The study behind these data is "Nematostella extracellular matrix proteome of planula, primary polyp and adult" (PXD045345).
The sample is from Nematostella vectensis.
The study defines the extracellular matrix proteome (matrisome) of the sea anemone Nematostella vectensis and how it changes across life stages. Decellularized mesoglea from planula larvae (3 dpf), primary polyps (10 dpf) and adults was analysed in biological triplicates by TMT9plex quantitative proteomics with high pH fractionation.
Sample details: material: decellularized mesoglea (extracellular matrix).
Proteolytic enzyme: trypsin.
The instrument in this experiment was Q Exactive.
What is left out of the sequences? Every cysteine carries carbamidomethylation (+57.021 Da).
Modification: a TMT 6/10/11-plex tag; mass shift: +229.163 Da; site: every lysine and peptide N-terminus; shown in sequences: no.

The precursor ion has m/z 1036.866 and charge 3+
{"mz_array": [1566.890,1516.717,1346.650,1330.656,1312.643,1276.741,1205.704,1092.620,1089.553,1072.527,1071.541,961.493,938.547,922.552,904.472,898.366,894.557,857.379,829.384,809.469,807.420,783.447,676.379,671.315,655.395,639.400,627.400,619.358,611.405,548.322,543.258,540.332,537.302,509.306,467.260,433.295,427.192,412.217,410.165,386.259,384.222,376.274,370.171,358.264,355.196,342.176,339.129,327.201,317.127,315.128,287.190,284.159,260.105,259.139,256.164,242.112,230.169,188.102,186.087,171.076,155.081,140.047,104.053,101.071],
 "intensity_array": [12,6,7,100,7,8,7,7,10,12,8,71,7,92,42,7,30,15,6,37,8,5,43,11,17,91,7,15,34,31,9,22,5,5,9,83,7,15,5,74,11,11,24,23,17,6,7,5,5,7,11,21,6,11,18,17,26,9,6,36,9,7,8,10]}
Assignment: GVPGVP(+15.99)GIP(+15.99)GLAGMQGEP(+15.99)GAQGPMGADGK 70%
Measured neutral mass: 3107.576 Da
Fragment matches:
1330.656 y12
922.552 b8
639.400 b5
433.295 y2
386.259 b2
961.493 y8
676.379 y5
904.472 y7
809.469 b7
171.076 internal-P(+15.99)G
611.405 a5
548.322 y3
894.557 a8
230.169 tag ion
370.171 internal-P(+15.99)GAQ
358.264 a2
540.332 b4
284.159 internal-P(+15.99)GI
355.196 internal-P(+15.99)GLA
242.112 internal-P(+15.99)GA
619.358 y4
412.217 internal-P(+15.99)GLAG
1072.527 y9-NH3
287.190 b1
376.274 y1
1089.553 y9
101.071 imm Q
543.258 internal-P(+15.99)GLAGM
155.081 internal-PG
104.053 imm M
1071.541 y9-H2O
807.420 y6
1276.741 b12
1312.643 y12-H2O
427.192 internal-P(+15.99)GAQG
315.128 internal-QGE
1092.620 b10
1205.704 b11
1516.717 y14
186.087 internal-QG
260.105 internal-MQ
537.302 internal-PGVP(+15.99)GI
317.127 internal-GMQ